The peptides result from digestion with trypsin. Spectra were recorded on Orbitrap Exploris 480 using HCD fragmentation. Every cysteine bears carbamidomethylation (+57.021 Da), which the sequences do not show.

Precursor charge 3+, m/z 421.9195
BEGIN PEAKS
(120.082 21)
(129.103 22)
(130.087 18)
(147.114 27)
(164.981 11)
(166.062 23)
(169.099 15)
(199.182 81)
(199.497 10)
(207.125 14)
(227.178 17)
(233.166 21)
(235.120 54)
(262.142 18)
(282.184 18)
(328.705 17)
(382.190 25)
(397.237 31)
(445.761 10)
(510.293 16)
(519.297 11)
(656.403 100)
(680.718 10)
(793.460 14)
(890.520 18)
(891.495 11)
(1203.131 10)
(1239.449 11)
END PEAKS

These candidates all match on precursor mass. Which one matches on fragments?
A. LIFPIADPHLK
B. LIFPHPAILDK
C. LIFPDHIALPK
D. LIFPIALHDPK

Answer: B
Per candidate, the matched b and y ions number 7 for A, 10 for B, 7 for C and 7 for D.

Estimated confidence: near certain, 99%
What each peak is:
120.082,imm. F
129.103,y1-H2O
130.087,y1-NH3
147.114,y1
169.099,int PA
199.182,a2
207.125,int PH-CO
227.178,b2
235.120,int PH
262.142,y2
282.184,int PAI
328.705,y6^2
382.190,int FPH
397.237,y7^2
445.761,y8^2
510.293,y9-H2O^2
519.297,y9^2
656.403,y6
793.460,y7
890.520,y8